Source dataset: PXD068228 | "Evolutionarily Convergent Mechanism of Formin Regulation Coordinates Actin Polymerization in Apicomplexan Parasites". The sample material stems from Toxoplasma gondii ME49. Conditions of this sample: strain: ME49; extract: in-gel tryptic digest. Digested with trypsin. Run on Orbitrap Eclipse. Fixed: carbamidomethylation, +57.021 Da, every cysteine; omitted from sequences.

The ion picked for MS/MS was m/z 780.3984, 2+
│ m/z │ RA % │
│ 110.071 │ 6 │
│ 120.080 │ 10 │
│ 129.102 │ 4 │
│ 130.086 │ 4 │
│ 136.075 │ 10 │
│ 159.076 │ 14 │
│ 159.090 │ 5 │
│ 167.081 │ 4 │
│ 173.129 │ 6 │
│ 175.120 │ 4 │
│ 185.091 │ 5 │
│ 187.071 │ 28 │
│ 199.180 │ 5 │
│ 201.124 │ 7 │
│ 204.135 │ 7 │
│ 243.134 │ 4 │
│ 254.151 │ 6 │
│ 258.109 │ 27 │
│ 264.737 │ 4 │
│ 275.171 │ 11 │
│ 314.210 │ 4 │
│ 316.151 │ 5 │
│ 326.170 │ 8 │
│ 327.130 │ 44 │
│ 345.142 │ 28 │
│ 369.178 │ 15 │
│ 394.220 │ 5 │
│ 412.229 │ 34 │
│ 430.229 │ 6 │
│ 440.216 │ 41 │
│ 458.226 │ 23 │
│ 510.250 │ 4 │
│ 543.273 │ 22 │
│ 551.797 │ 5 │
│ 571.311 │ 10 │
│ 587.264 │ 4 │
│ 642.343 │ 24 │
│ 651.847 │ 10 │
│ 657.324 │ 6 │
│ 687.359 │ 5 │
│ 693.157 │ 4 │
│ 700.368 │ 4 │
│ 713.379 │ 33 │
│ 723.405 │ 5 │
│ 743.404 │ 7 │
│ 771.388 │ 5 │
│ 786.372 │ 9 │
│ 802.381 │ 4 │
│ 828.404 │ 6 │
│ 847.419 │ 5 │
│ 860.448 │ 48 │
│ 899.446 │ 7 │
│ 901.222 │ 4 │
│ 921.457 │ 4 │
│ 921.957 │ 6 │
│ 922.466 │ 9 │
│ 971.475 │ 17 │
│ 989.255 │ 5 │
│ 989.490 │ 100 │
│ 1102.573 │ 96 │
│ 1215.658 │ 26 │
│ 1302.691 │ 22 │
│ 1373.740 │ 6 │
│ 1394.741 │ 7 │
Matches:
1) DAASLIEFAVMHAGK (0.99)
Chemical formula: C69H110N18O21S; Monoisotopic mass: 1558.7814 Da; Intensity explained: 81%; Bond coverage: 12 of 14; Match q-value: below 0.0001; Source protein: protein disulfide-isomerase (TGME49_249270, S8G9U7); Location: 244-258; Order not fixed by the main ion series: D1-A2, G14-K15
Assignments:
y2	204.135
y3	275.171
y4	412.229
y5	543.273
y6	642.343
y7	713.379
y8	860.448
y9	989.490
y10	1102.573
y11	1215.658
y12	1302.691
y12²⁺	651.847
y13	1373.740
b2	187.071
b3	258.109
b4	345.142
b5	458.226
b6	571.311
b8	847.419
y1-H2O	129.102
y1-NH3	130.086
y4-H2O	394.220
y9-H2O	971.475
b4-H2O	327.130
b5-H2O	440.216
a2	159.076
a5	430.229
parent-H2O²⁺	771.388
internal-SL-CO	173.129
internal-SL	201.124
internal-IE	243.134
internal-SLI	314.210
immonium H	110.071
immonium F	120.080